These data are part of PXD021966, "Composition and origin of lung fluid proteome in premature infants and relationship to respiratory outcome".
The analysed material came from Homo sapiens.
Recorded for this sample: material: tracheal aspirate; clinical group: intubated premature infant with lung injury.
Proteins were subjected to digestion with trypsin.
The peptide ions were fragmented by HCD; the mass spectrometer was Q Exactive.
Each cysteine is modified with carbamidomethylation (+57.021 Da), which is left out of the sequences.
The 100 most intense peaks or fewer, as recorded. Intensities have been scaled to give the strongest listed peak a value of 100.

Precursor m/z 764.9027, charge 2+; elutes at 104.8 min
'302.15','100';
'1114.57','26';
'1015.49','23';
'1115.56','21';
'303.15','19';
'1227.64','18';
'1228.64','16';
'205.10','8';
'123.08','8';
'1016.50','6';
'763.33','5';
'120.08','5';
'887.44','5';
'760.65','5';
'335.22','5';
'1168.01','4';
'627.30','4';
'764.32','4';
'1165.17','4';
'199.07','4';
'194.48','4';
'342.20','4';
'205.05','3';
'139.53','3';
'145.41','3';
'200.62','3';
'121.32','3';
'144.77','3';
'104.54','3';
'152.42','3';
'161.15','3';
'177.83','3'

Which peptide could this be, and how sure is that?
* DFHINLFQVLPW | 99%

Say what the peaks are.
120.08 -> immonium F, 205.10 -> y1, 302.15 -> y2, 303.15 -> y2 iso1, 627.30 -> b5, 887.44 -> b7, 1015.49 -> b8, 1114.57 -> b9, 1227.64 -> b10, 1228.64 -> b10 iso1

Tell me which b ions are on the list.
b5, b7, b8, b9 and b10.

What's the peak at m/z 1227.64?
m/z 1227.64 is assigned as b10, that is, the first 10 residues (DFHINLFQVL), charge 1+.